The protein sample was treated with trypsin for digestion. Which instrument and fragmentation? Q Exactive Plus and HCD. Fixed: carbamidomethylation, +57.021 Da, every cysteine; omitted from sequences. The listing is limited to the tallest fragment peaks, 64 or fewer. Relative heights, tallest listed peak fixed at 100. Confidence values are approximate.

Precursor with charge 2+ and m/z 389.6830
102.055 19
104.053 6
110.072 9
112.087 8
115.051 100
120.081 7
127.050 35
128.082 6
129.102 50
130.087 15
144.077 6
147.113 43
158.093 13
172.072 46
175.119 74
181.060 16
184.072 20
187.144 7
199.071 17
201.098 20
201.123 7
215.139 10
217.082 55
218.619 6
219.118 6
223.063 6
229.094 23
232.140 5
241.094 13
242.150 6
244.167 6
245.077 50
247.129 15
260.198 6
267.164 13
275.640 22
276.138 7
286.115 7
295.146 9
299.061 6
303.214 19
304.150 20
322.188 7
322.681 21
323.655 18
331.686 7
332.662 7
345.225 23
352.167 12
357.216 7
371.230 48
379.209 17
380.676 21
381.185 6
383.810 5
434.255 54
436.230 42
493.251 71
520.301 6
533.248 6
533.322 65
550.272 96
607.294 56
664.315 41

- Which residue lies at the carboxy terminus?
  Arginine [R].

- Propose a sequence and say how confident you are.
  GGGGGGGGFR (99%)

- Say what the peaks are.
  y1 (175.119) | y2 (322.188) | y3 (379.209) | y4 (436.230) | y5 (493.251) | y5^2 (247.129) | y6 (550.272) | y6^2 (275.640) | y7 (607.294) | y7^2 (304.150) | y8 (664.315) | y8^2 (332.662) | b2 (115.051) | b3 (172.072) | b4 (229.094) | b5 (286.115) | y1-NH3 (158.093) | y6-NH3 (533.248) | a3 (144.077) | a4 (201.098) | prec-H2O^2 (380.676) | immonium R-NH3 (112.087) | immonium F (120.081)